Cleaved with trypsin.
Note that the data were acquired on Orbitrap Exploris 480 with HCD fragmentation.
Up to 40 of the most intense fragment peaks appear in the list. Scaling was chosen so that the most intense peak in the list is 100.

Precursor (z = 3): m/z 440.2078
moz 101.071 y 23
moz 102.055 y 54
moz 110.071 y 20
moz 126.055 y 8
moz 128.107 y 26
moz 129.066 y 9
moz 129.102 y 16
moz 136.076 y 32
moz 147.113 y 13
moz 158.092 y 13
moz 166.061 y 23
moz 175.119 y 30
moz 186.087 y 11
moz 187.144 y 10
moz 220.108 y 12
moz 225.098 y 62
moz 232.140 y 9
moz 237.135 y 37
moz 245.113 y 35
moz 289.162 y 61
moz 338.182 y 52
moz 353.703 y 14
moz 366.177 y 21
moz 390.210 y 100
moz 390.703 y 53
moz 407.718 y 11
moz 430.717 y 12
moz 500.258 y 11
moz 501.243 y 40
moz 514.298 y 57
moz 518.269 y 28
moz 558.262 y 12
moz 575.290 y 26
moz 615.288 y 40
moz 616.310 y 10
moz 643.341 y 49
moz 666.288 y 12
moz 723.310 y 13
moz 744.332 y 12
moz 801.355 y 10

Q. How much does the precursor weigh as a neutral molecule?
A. 1317.602 Da, the result of (m/z minus 1.00728) times 3.

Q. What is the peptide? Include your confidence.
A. SHIYNEGQTGGR - 99%

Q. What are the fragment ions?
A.
imm. Q: 101.07
imm. E: 102.06
imm. H: 110.07
imm. Y: 136.08
y1-NH3: 158.09
y1: 175.12
int. GQ: 186.09
b2: 225.10
y2: 232.14
y3: 289.16
b3: 338.18
y4: 390.21
y5-H2O: 500.26
b4: 501.24
y5: 518.27
y6-NH3: 558.26
y6: 575.29
b5: 615.29
b6: 744.33
b7: 801.36

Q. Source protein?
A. ABC transporter permease (FRZ02_25910, A0ABY3GT43, Streptomyces albidoflavus), residues 284 to 295; it is shared, with other genes numbering 2.